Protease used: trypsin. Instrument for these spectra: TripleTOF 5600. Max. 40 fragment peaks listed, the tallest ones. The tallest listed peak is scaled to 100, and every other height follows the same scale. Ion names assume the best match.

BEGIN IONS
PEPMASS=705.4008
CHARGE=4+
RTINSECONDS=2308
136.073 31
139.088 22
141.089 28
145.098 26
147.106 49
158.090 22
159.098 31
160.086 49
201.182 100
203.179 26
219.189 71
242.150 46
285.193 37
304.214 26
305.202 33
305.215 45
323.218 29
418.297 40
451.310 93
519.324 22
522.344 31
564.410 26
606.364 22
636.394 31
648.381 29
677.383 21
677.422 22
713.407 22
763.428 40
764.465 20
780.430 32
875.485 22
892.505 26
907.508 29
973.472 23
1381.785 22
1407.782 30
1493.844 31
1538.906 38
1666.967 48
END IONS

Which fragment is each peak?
[(451.310, "y1"), (636.394, "y3"), (764.465, "y4"), (892.505, "y5"), (418.297, "b1"), (648.381, "b3"), (763.428, "b4"), (713.407, "b7++"), (1538.906, "b8"), (1666.967, "b9"), (907.508, "b10++"), (875.485, "y5-NH3"), (1407.782, "b7-H2O"), (305.215, "cleaved tag")]

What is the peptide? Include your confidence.
[iTRAQ8plex]-LTEDK[iTRAQ8plex]ETLQFLQQNAK[iTRAQ8plex] (90%)